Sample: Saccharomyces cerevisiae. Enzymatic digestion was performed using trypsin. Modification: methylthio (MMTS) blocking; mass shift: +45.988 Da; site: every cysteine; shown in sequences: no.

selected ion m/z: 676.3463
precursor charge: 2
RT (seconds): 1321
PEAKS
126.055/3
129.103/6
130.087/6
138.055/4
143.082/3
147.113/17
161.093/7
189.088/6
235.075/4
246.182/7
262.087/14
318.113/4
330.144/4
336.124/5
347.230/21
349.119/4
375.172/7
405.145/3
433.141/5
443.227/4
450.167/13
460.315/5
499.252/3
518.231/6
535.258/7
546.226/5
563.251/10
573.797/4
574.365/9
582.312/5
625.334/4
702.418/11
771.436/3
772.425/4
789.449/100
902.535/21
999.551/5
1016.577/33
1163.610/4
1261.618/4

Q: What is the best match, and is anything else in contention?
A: TSM[+15.9949]NISQNITVK
Conf.: high
Not ruled out: n/a

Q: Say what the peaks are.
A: 129.103 -> y_1-H2O, 130.087 -> y_1-NH3, 147.113 -> y_1, 161.093 -> a_2, 189.088 -> b_2, 235.075 -> int SM[+15.9949], 246.182 -> y_2, 262.087 -> int M[+15.9949]N, 318.113 -> b_3-H2O, 330.144 -> int SQN, 336.124 -> b_3, 347.230 -> y_3, 349.119 -> int SM[+15.9949]N, 375.172 -> int M[+15.9949]NI, 433.141 -> b_4-NH3, 443.227 -> int NISQ, 450.167 -> b_4, 460.315 -> y_4, 499.252 -> b_5-CH4SO, 535.258 -> a_5, 546.226 -> b_5-NH3, 563.251 -> b_5, 573.797 -> y_10-NH3²⁺, 582.312 -> y_10²⁺, 702.418 -> y_6, 771.436 -> y_7-H2O, 772.425 -> y_7-NH3, 789.449 -> y_7, 902.535 -> y_8, 999.551 -> y_9-NH3, 1016.577 -> y_9, 1163.610 -> y_10

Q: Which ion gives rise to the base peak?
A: m/z 789.449 corresponds to y_7, i.e. the last 7 residues (SQNITVK), charge 1+.